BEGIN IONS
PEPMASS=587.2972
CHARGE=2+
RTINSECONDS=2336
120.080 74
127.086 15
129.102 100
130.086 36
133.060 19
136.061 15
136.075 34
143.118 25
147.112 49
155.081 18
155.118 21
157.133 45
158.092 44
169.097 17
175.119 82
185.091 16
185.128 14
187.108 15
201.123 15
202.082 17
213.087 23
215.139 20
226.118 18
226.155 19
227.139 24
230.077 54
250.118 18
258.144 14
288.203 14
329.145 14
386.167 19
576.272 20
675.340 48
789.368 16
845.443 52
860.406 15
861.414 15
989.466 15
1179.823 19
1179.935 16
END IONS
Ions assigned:
- 175.119: y1
- 576.272: y5
- 675.340: y6
- 845.443: y8
- 230.077: b2
- 329.145: b3
- 386.167: b4
- 158.092: y1-NH3
- 202.082: a2
Peptide: (+57.02)-GDVGLVAENSR
Reliability: 70%
Observed mass: 1172.580 Da

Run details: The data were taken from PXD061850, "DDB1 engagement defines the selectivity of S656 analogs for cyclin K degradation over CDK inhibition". In terms of species, the sample is from Homo sapiens. The study characterises S656, a molecular glue degrader that drives CRL4-dependent degradation of cyclin K, found in a phenotypic screen of primary acute myeloid leukemia specimens. Whole-proteome mass spectrometry compared OCI-AML5 cells treated for 5 hours with 8 µM S656 or DMSO vehicle in biological triplicate. Sample conditions: strain: OCI-AML5; material: cells. The proteins were cleaved with trypsin. Mass spectrometer: Q Exactive HF. Fragmentation method: HCD.